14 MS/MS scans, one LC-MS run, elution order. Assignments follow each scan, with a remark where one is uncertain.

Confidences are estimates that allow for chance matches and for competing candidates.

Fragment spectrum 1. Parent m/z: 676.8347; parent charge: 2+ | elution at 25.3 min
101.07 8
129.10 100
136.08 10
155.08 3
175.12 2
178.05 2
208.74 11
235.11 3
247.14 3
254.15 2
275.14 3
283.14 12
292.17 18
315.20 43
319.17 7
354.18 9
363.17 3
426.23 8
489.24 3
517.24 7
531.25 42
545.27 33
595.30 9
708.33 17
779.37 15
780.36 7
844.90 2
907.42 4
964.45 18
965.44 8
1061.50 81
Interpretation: YKPGQAYPEGSR
Est. probability: 0.99
Matched intensity: 62% | Protein match: Aldo/keto reductase (RAM_11130, A0A9R0NU85) | Protein positions: 217-228 | Stretches of unproven order: P8-E9, G10-S11
Ion assignments: 101.07 Q immonium; 136.08 Y immonium; 155.08 int. PG; 175.12 y1; 235.11 int. AY; 275.14 b2-NH3; 283.14 int. PGQ; 292.17 b2; 319.17 y3; 354.18 int. PGQA; 363.17 int. QAY; 517.24 int. PGQAY; 531.25 y10++; 545.27 y5; 595.30 y11++; 708.33 y6; 779.37 y7; 907.42 y8; 964.45 y9; 1061.50 y10

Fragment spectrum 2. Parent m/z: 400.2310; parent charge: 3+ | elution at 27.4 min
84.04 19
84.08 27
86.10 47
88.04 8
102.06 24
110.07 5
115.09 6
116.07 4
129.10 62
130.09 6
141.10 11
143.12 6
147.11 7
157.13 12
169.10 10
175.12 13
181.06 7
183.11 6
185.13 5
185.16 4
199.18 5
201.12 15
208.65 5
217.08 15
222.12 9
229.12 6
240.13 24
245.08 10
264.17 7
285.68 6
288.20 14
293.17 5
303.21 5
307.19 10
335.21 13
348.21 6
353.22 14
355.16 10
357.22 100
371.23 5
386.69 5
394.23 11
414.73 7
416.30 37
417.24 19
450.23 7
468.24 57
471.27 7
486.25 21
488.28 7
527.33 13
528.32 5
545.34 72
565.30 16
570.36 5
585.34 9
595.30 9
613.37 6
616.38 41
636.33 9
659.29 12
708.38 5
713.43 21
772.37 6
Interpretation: EKLDPAELRK
Est. probability: 0.99
Matched intensity: 73% | Protein match: Membrane spanning protein (RAM_02195, A0A9R0NQV5) | Protein positions: 72-81 | Stretches of unproven order: E1-K2
Ion assignments: 84.04 E-H2O immonium; 84.08 K-NH3 immonium; 86.10 L/I immonium; 88.04 D immonium; 102.06 a1; 129.10 y1-H2O; 130.09 y1-NH3; 141.10 int. PA-CO; 147.11 y1; 169.10 int. PA; 201.12 int. LD-CO; 208.65 y3++; 229.12 int. LD; 240.13 b2-H2O; 264.17 y4-H2O++; 303.21 y2; 348.21 y6-H2O++; 353.22 b3-H2O; 357.22 y6++; 371.23 b3; 394.23 p-H2O+++; 414.73 y7++; 416.30 y3; 468.24 b4-H2O; 471.27 y8++; 486.25 b4; 527.33 y4-H2O; 545.34 y4; 565.30 b5-H2O; 616.38 y5; 636.33 b6-H2O; 713.43 y6

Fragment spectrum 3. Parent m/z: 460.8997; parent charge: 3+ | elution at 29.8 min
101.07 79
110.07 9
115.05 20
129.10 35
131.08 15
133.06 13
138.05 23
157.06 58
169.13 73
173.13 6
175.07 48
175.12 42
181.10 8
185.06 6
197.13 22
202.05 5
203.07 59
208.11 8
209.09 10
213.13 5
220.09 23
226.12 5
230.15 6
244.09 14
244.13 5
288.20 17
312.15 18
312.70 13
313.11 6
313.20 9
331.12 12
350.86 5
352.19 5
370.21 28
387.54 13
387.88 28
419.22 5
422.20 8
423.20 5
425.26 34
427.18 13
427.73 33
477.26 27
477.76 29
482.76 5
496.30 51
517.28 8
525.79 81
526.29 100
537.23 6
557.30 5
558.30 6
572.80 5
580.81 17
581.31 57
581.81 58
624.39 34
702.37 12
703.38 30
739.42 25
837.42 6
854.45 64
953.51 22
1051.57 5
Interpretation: SDQPVDDKAHIR
Est. probability: 0.99
Matched intensity: 74% | Protein match: DUF397 domain-containing protein (RAM_08575, A0A9R0NT87) | Protein positions: 2-13 | Stretches of unproven order: S1-D2
Ion assignments: 101.07 Q immonium; 110.07 H immonium; 169.13 int. PV-CO; 175.07 a2; 175.12 y1; 185.06 b2-H2O; 197.13 int. PV; 203.07 b2; 213.13 y3++; 226.12 int. QP; 244.09 int. DQ; 244.13 int. DK; 288.20 y2; 312.15 int. PVD; 312.70 y5++; 313.11 b3-H2O; 331.12 b3; 350.86 y9+++; 370.21 y6++; 425.26 y3; 427.18 int. PVDD; 427.73 y7++; 477.26 y8++; 477.76 y8++ iso1; 496.30 y4; 525.79 y9++; 526.29 y9++ iso1; 580.81 y10-H2O++; 581.31 y10-NH3++; 581.81 y10-NH3++ iso1; 624.39 y5; 739.42 y6; 837.42 y7-NH3; 854.45 y7; 953.51 y8

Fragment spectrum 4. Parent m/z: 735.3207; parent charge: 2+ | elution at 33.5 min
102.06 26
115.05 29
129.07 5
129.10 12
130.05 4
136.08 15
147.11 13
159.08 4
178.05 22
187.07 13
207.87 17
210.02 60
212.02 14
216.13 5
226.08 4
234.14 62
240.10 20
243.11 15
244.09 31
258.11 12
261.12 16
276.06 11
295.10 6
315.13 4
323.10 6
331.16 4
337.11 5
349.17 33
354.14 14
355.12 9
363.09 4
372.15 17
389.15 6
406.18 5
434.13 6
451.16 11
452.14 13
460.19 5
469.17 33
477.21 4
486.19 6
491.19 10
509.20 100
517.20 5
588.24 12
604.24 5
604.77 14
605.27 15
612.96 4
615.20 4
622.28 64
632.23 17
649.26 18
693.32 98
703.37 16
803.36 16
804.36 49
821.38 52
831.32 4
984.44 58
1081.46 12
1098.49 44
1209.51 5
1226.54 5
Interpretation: GGEQNYQALC[+57.0215]DSK
Est. probability: 0.99
Matched intensity: 81% | Protein match: Dipeptide/oligopeptide ABC transporter periplasmic protein (RAM_41245, A0A9R0P5V1) | Protein positions: 511-523 | Stretches of unproven order: none
Ion assignments: 102.06 E immonium; 115.05 b2; 129.10 y1-H2O; 136.08 Y immonium; 147.11 y1; 159.08 int. GE-CO; 187.07 int. GE; 216.13 y2-H2O; 226.08 b3-H2O; 234.14 y2; 240.10 int. EQ-H2O; 243.11 int. QN; 244.09 b3; 258.11 int. EQ; 276.06 int. C[+57.0215]D; 315.13 int. GEQ; 331.16 y3-H2O; 349.17 y3; 354.14 b4-H2O; 355.12 b4-NH3; 363.09 int. C[+57.0215]DS; 372.15 b4; 389.15 int. LC[+57.0215]D; 460.19 int. ALC[+57.0215]D; 469.17 b5-NH3; 477.21 int. NYQA; 486.19 b5; 491.19 y4-H2O; 509.20 y4; 604.77 y10-H2O++; 605.27 y10-H2O++ iso1; 622.28 y5; 632.23 b6-NH3; 649.26 b6; 693.32 y6; 803.36 y7-H2O; 804.36 y7-NH3; 821.38 y7; 831.32 b8-NH3; 984.44 y8; 1081.46 y9-NH3; 1098.49 y9; 1209.51 y10-NH3; 1226.54 y10

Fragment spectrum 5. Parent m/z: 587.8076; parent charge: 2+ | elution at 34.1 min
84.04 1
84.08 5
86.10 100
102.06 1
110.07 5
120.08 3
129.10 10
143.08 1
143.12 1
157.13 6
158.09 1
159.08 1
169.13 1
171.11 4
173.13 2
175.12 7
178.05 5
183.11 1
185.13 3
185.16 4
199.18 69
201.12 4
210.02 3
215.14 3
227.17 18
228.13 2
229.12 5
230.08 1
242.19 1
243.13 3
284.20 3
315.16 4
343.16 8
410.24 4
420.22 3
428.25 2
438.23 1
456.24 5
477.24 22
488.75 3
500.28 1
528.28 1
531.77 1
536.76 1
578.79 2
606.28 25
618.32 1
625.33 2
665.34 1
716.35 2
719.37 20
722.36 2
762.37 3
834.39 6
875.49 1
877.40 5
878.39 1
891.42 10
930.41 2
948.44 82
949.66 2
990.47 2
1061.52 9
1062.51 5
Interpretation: LLGGDIEGSTGR
Est. probability: 0.99
Matched intensity: 81% | Protein match: ABC transport system ATP-binding protein (RAM_42340, A0A9R0UDJ1) | Protein positions: 329-340 | Stretches of unproven order: S9-G11
Ion assignments: 84.04 E-H2O immonium; 86.10 L/I immonium; 102.06 E immonium; 143.12 int. LG-CO; 158.09 y1-NH3; 159.08 int. TG; 171.11 int. LG; 175.12 y1; 199.18 a2; 201.12 int. DI-CO; 215.14 int. IE-CO; 227.17 b2; 228.13 int. LGG; 229.12 int. DI; 230.08 int. GGD; 243.13 int. IE; 284.20 b3; 343.16 int. LGGD; 420.22 y4; 428.25 a5; 438.23 b5-H2O; 456.24 b5; 477.24 y5; 606.28 y6; 719.37 y7; 834.39 y8; 891.42 y9; 948.44 y10; 1061.52 y11

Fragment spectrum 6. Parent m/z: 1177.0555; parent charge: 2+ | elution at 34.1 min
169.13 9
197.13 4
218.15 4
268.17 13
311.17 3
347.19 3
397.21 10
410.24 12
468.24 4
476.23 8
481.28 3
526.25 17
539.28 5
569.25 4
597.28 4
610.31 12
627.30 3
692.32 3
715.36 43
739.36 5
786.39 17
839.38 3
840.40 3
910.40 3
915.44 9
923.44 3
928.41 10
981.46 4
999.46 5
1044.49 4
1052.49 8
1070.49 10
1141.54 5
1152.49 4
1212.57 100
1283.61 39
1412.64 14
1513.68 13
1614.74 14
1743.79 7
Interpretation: AAAPVAEETTEAPAEEAPAAEEAK
Est. probability: 0.99
Matched intensity: 91% | Protein match: Large ribosomal subunit protein bL17 (rplQ, A0A9R0NRD0) | Protein positions: 139-162 | Stretches of unproven order: A1-P4, P13-A14, P18-A20, A23-K24
Ion assignments: 169.13 int. PV-CO; 197.13 int. PV; 218.15 y2; 268.17 int. APV; 311.17 b4; 347.19 y3; 397.21 int. PVAE; 410.24 b5; 476.23 y4; 481.28 b6; 526.25 int. PVAEE; 569.25 int. PAAEEA; 610.31 b7; 715.36 y7; 739.36 b8; 786.39 y8; 840.40 b9; 915.44 y9; 923.44 b10-H2O; 928.41 y18-NH3++; 1044.49 y10; 1052.49 b11-H2O; 1070.49 b11; 1141.54 b12; 1212.57 y12; 1283.61 y13; 1412.64 y14; 1513.68 y15; 1614.74 y16; 1743.79 y17

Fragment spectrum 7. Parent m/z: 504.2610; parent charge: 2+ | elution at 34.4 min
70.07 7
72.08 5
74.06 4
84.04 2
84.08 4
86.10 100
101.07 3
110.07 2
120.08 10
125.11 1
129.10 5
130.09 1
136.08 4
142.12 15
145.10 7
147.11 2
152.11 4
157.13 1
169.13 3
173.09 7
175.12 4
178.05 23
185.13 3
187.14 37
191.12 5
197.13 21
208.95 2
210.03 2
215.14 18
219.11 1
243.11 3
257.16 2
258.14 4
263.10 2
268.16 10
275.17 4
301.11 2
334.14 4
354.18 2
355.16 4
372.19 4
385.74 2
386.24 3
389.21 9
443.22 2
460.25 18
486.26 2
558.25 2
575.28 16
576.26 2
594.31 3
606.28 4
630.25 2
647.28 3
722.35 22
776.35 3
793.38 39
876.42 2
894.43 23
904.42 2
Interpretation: ITAFDANQK
Est. probability: 0.99
Matched intensity: 80% | Protein match: Dipeptide/oligopeptide ABC transporter periplasmic protein (RAM_41245, A0A9R0P5V1) | Protein positions: 259-267 | Stretches of unproven order: none
Ion assignments: 74.06 T immonium; 84.04 Q-NH3 immonium; 84.08 K-NH3 immonium; 86.10 L/I immonium; 101.07 Q immonium; 120.08 F immonium; 129.10 y1-H2O; 130.09 y1-NH3; 145.10 int. TA-CO; 147.11 y1; 173.09 int. TA; 187.14 a2; 191.12 int. AF-CO; 197.13 b2-H2O; 215.14 b2; 219.11 int. AF; 243.11 int. NQ; 257.16 y2-H2O; 258.14 y2-NH3; 263.10 int. FD; 268.16 b3-H2O; 275.17 y2; 301.11 int. DAN; 334.14 int. AFD; 372.19 y3-NH3; 389.21 y3; 443.22 y4-NH3; 460.25 y4; 558.25 y5-NH3; 575.28 y5; 722.35 y6; 776.35 y7-NH3; 793.38 y7; 876.42 y8-H2O; 894.43 y8

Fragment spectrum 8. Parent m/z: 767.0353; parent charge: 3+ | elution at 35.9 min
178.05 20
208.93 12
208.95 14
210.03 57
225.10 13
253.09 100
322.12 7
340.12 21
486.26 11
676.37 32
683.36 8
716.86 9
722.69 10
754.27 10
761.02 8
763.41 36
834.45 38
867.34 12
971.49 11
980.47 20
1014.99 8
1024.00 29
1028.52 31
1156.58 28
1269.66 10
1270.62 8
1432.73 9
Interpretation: DHSGGGDQIYIQGHASPGIYAR
Est. probability: 0.99
Matched intensity: 78% | Protein match: Pyruvate dehydrogenase E1 component (aceE, A0A9R0NTZ8) | Protein positions: 151-172 | Stretches of unproven order: D1-H2, G4-Q8, P17-R22
Ion assignments: 225.10 a2; 253.09 b2; 322.12 b3-H2O; 340.12 b3; 486.26 y9++; 676.37 y6; 716.86 y13++; 754.27 b8; 761.02 p-H2O+++; 763.41 y7; 834.45 y8; 867.34 b9; 971.49 y19-H2O++; 980.47 y19++; 1014.99 y20-H2O++; 1024.00 y20++; 1028.52 y10; 1156.58 y11; 1269.66 y12; 1432.73 y13

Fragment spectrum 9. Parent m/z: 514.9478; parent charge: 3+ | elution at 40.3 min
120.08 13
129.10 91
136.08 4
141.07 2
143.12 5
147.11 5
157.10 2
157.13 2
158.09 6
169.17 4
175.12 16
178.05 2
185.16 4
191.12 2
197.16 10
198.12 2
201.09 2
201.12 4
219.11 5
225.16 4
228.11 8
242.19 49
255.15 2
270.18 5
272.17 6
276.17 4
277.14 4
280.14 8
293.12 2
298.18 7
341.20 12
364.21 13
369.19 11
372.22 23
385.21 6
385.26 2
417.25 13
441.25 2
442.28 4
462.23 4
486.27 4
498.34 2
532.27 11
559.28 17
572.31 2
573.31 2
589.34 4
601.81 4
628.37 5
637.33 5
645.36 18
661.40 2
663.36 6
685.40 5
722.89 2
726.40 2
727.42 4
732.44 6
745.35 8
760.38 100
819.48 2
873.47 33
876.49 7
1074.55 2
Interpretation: KAPGFALLGEPGETR
Est. probability: 0.90
Matched intensity: 13% | Protein match: GTPase Obg (obgE, A0A9R0P366) | Protein positions: 137-151 | Stretches of unproven order: K1-A6, G9-E10, G12-E13
Ion assignments: 120.08 F immonium; 158.09 y1-NH3; 175.12 y1; 276.17 y2; 280.14 y5++; 462.23 y4; 559.28 y5; 572.31 b6; 685.40 b7; 745.35 y7

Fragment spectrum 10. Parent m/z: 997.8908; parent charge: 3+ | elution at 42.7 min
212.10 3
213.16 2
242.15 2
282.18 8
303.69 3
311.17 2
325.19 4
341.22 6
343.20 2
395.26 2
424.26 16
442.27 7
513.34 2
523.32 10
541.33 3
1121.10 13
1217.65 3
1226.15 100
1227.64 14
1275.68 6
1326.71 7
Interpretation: VLQTVPLPQVSARPQGGTGQGGPVPAGAPVR
Est. probability: 0.60
Competing matches: other (0.40)
Ion assignments: 212.10 int. GGP; 213.16 b2; 242.15 int. LQ; 311.17 int. GGPV; 325.19 int. PQV; 341.22 b3; 343.20 int. LQT; 424.26 b4-H2O; 442.27 b4; 513.34 a5; 523.32 b5-H2O; 541.33 b5; 1121.10 y24++; 1217.65 y26-NH3++; 1226.15 y26++; 1275.68 b27++

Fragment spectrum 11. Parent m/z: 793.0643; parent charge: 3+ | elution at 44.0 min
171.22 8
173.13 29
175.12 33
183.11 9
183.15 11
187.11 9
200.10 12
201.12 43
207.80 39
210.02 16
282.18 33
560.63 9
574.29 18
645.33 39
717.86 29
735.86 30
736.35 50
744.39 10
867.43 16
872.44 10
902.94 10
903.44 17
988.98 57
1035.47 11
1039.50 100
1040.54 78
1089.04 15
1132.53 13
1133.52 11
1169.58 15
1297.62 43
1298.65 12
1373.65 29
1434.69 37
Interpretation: LSVTGDAAEVHGAEPAQVAGQVDR
Est. probability: 0.99
Matched intensity: 74% | Protein match: Amino acid adenylation domain-containing protein (RAM_32025, A0A9R0UBM1) | Protein positions: 79-102 | Stretches of unproven order: G5-D6, A8-H11, G12-A13, A16-Q17, G20-D23
Ion assignments: 173.13 a2; 175.12 y1; 183.11 b2-H2O; 187.11 int. SV; 200.10 int. AQ; 201.12 b2; 282.18 b3-H2O; 574.29 y5; 645.33 y6; 717.86 b15++; 744.39 y7; 867.43 y17++; 902.94 y18++; 903.44 y18++ iso1; 988.98 y20++; 1039.50 y21++; 1040.54 y10; 1089.04 y22++; 1132.53 y23++; 1169.58 y11; 1297.62 y13; 1434.69 b15

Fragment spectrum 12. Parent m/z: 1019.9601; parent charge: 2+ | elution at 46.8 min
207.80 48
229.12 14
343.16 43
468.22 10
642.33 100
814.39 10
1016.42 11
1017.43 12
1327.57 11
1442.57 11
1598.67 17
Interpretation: DLNVGVDYFSDGDPGNQAR
Est. probability: 0.60
Competing matches: other (0.40)
Ion assignments: 229.12 b2; 343.16 b3; 468.22 int. PGNQA; 642.33 y6; 814.39 y8

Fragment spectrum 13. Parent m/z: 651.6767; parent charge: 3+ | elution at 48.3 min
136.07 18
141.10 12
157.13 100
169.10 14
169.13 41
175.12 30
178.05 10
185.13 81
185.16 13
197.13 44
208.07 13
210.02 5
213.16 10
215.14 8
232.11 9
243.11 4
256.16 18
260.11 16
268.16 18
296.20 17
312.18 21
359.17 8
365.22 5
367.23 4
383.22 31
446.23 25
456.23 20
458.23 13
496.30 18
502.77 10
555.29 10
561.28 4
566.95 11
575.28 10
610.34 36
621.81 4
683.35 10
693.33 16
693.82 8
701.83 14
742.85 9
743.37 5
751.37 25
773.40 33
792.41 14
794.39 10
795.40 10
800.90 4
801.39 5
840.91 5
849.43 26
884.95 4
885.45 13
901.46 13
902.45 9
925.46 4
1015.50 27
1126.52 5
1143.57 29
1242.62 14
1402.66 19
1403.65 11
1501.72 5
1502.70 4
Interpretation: AIAPVVC[+57.0215]VQNQYNLAHR
Est. probability: 0.99
Matched intensity: 77% | Protein match: Oxidoreductase (RAM_41750, A0A9R0P5V8) | Protein positions: 177-193 | Stretches of unproven order: A1-I2
Ion assignments: 136.07 Y immonium; 141.10 int. AP-CO; 157.13 a2; 169.10 int. AP; 169.13 int. PV-CO; 175.12 y1; 185.13 b2; 197.13 int. PV; 232.11 int. VC[+57.0215]-CO; 243.11 int. QN; 256.16 b3; 260.11 int. VC[+57.0215]; 268.16 int. APV; 296.20 int. PVV; 312.18 y2; 359.17 int. VVC[+57.0215]; 367.23 int. APVV; 383.22 y3; 456.23 int. PVVC[+57.0215]; 496.30 y4; 610.34 y5; 621.81 y10++; 683.35 int. PVVC[+57.0215]VQ; 693.33 y11-NH3++; 701.83 y11++; 742.85 y12-NH3++; 751.37 y12++; 773.40 y6; 800.90 y13++; 840.91 y14-NH3++; 849.43 y14++; 884.95 y15++; 901.46 y7; 1015.50 y8; 1126.52 y9-NH3; 1143.57 y9; 1242.62 y10; 1402.66 y11; 1501.72 y12

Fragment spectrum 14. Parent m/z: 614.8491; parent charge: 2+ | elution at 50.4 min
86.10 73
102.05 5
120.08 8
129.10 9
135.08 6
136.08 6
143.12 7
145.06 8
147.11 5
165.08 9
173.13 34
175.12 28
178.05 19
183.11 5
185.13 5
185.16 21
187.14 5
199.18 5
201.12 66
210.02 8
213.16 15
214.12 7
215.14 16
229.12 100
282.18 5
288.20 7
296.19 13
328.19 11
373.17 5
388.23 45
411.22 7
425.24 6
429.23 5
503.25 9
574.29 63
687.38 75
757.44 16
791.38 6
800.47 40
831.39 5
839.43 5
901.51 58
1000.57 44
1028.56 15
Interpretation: VEVTLLADGGVR
Est. probability: 0.99
Matched intensity: 73% | Protein match: DNA gyrase subunit B (gyrB, A0A9R0U4A8) | Protein positions: 61-72 | Stretches of unproven order: V1-E2, G9-V11
Ion assignments: 86.10 L/I immonium; 102.05 E immonium; 175.12 y1; 185.13 int. LA; 187.14 int. TL-CO; 201.12 a2; 214.12 int. GGV; 215.14 int. TL; 229.12 b2; 328.19 b3; 388.23 y4; 411.22 b4-H2O; 429.23 b4; 503.25 y5; 574.29 y6; 687.38 y7; 800.47 y8; 901.51 y9; 1000.57 y10

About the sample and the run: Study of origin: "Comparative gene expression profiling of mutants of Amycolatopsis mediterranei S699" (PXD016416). Sample species: Amycolatopsis mediterranei S699. Cells lysed in SDS/DTT buffer with heat-freeze cycles and bead beating, acetone/TCA precipitation, trypsin digestion (in-solution or in-gel), nanoLC C18 reversed-phase with data-dependent MS/MS on an Orbitrap. Experimental condition: material: cells. Protein digestion was performed with trypsin. Data were collected on Q Exactive.